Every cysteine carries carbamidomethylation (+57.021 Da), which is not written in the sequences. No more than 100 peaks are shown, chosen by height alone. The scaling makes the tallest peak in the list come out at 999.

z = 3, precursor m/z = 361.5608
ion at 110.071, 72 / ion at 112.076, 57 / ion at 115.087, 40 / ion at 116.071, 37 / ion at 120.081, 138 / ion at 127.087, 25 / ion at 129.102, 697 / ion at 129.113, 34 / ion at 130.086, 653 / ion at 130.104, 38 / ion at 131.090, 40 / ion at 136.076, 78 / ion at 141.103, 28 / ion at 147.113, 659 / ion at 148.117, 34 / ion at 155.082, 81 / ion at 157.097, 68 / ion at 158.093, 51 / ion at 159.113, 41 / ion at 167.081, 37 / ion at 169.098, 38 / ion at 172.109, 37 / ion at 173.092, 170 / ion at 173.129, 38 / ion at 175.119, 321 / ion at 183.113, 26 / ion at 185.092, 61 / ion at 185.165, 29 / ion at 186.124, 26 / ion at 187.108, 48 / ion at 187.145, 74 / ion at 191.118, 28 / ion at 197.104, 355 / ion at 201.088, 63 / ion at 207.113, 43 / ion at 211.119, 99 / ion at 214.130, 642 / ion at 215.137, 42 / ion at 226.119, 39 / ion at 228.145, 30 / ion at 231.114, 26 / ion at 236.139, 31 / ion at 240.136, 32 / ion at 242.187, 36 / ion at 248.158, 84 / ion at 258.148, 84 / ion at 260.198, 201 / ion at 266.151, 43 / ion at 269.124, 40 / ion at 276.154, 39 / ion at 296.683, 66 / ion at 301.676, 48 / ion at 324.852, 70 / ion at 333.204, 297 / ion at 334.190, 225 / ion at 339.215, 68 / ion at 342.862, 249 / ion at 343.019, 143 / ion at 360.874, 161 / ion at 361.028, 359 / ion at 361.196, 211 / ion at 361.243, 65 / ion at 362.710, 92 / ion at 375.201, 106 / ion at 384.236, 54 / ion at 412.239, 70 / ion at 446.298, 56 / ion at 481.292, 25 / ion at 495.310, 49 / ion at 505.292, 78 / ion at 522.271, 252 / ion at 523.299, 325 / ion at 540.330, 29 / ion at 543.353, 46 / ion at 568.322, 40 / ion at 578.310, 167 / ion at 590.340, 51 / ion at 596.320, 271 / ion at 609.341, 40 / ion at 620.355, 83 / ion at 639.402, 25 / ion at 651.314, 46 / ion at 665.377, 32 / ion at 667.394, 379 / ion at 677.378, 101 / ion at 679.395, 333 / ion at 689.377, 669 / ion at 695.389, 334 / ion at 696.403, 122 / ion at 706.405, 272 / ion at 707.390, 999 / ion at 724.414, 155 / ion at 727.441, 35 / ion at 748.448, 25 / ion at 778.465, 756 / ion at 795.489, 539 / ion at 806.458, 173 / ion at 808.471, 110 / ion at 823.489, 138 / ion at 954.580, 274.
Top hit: KARPSPSVIK
Posterior probability: 0.99
Mods: none; Backbone bonds with an ion: 7 of 9; Protein match: Heterochromatin protein 1-binding protein 3 (Hp1bp3, Q3TEA8); Organism: Mus musculus; Precursor neutral mass: 1081.661 Da; Stretches of unproven order: A2-R3, P4-S5
Fragment annotation:
* 129.102 = y1-H2O
* 129.113 = immonium R
* 130.086 = y1-NH3
* 130.104 = y1-H2O M+1
* 131.090 = y1-NH3 M+1
* 147.113 = y1
* 148.117 = y1 M+1
* 183.113 = b2-NH3
* 215.137 = y4-NH3++
* 242.187 = y2-H2O
* 260.198 = y2
* 339.215 = b3-NH3
* 412.239 = b8++
* 446.298 = y4
* 523.299 = b5-NH3
* 540.330 = b5
* 543.353 = y5
* 620.355 = b6-NH3
* 706.405 = b7-H2O
* 707.390 = b7-NH3
* 724.414 = b7
* 727.441 = y7
* 795.489 = a8
* 806.458 = b8-NH3
* 823.489 = b8
* 954.580 = y9

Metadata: Organisms in this study: Homo sapiens and Mus musculus. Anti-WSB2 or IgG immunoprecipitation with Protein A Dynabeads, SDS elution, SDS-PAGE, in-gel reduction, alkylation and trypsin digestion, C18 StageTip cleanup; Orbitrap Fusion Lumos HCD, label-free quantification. Sample conditions: material: testis lysate; treatment: control IgG pull-down. Digested with trypsin. MS used: Orbitrap Fusion Lumos. Processing: isotope clusters collapsed and converted to charge 1; other peaks left as measured.